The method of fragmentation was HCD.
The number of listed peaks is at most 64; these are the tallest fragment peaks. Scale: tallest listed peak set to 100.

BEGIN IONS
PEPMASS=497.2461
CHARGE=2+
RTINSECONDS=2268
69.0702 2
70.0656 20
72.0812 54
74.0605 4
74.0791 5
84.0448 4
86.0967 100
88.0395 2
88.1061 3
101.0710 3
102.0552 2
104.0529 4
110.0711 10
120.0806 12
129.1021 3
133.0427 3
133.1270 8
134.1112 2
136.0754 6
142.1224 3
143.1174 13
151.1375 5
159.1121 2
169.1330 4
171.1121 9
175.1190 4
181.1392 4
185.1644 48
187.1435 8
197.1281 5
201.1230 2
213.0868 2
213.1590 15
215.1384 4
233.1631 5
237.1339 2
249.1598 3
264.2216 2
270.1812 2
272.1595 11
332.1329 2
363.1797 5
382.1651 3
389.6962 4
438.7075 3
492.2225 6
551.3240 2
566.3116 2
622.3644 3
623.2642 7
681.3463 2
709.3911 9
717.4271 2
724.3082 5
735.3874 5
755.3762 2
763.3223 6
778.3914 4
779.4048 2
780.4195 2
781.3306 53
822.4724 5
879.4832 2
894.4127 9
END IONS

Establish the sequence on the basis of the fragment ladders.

Precursor at m/z 497.2461 and 2+, hence neutral mass 992.478 Da.

From the C-terminus, the y series, with water plus one proton (19.018) as its origin:
y1 175.1190: +156.1012 = R
y3 363.1797: +188.0607 = a gap (could be G + M, or S + T, in either order)
y4 492.2225: +129.0428 = E
y5 623.2642: +131.0417 = M
y6 724.3082: +101.0440 = T
y7 781.3306: +57.0224 = G
y8 894.4127: +113.0821 = L/I
MH+ - last y ion: 99.07 = V

b ladder from the N-terminus, baseline proton = 1.007:
b2 213.1590: +212.1517 = a gap (could be L/I + V, in either order)
b3 270.1812: +57.0222 = G

Result: VLGTME<188.0607>R, incomplete where a mass is shown. L = Leu or Ile.

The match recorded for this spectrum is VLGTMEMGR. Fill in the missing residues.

- MG: calculated 188.062, observed 188.0607
The peptide's calculated mass is 992.478 Da.

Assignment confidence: 99%
Identified fragments:
72.0812	imm V
74.0605	imm T
84.0448	imm E-H2O
86.0967	imm L/I
102.0552	imm E
104.0529	imm M
143.1174	internal LG-CO
171.1121	internal LG
175.1190	y1
185.1644	a2
213.1590	b2
270.1812	b3
272.1595	internal LGT
363.1797	y3
382.1651	y7-H2O^2+
438.7075	y8-H2O^2+
492.2225	y4
623.2642	y5
724.3082	y6
763.3223	y7-H2O
781.3306	y7
894.4127	y8